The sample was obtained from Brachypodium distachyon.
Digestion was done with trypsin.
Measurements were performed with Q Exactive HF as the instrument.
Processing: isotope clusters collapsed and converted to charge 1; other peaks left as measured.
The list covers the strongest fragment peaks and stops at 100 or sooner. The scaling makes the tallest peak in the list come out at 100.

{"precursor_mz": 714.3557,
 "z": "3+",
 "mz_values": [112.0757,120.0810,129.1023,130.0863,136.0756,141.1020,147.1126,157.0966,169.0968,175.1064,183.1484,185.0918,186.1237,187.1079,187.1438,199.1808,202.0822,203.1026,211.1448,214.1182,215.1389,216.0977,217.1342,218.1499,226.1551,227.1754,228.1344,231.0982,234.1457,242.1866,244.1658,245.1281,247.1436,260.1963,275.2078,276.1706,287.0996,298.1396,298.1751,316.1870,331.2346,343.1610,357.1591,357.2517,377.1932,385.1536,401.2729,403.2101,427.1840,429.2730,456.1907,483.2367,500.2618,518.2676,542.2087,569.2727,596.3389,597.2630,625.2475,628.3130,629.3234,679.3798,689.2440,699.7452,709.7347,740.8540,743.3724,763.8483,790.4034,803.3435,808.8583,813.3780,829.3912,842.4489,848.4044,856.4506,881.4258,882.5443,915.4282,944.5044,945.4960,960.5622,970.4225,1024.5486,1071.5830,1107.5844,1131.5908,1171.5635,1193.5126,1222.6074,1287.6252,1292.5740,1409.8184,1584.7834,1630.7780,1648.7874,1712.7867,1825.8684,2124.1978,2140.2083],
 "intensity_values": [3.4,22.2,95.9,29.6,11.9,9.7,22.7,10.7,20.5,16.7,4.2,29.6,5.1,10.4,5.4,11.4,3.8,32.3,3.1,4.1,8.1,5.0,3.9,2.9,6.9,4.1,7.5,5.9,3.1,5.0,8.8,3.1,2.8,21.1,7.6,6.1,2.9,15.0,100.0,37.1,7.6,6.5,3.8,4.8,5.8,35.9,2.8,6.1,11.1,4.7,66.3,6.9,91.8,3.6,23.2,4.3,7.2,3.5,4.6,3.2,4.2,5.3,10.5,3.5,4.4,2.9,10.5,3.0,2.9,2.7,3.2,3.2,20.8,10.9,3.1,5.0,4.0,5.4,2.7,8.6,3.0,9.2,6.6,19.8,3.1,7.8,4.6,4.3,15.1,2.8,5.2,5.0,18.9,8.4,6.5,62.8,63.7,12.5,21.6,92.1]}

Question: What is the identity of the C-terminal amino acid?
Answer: Residue: lysine (K).

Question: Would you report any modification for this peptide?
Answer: Yes. The peptide carries the following: oxidation on M10 and oxidation on M14.

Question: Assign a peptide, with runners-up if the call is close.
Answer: TTILPAEEDM(+15.99)PAIM(+15.99)SSFKK
Certainty: secure

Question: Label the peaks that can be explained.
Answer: {"120.0810": "Imm-F", "129.1023": "y1-H2O", "130.0863": "y1-NH3", "147.1126": "y1", "175.1064": "a2", "185.0918": "b2-H2O", "203.1026": "b2", "275.2078": "y2", "298.1396": "internal PAE", "298.1751": "b3-H2O", "316.1870": "b3", "401.2729": "a4", "427.1840": "internal PAEE", "429.2730": "b4", "542.2087": "internal PAEED", "596.3389": "y5", "679.3798": "y6-CH4SO", "689.2440": "internal PAEEDM(+15.99)", "743.3724": "y6", "763.8483": "y13-H2O++", "856.4506": "y7", "1024.5486": "y9", "1107.5844": "y10-CH4SO", "1222.6074": "y11-CH4SO", "1648.7874": "y15-CH4SO", "1712.7867": "y15", "1825.8684": "y16"}